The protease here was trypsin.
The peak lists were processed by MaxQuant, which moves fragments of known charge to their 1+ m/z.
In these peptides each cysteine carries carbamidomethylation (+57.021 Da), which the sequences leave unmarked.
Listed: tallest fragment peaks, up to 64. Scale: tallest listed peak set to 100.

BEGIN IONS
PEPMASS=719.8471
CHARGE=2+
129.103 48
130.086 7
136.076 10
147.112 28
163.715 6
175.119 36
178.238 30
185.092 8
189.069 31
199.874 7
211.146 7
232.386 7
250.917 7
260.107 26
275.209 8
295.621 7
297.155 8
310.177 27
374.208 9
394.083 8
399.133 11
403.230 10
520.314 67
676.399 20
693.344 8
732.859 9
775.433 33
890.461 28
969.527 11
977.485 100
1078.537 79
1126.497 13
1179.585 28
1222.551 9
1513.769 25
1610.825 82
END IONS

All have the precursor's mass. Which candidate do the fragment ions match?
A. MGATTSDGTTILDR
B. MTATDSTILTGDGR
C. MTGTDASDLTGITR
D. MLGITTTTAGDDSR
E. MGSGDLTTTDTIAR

Choice A, MGATTSDGTTILDR.

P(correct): 0.99
Peak identities:
977.485	y9
1078.537	y10
175.119	y1
775.433	y7
189.069	b2
890.461	y8
1179.585	y11
260.107	b3
403.230	y3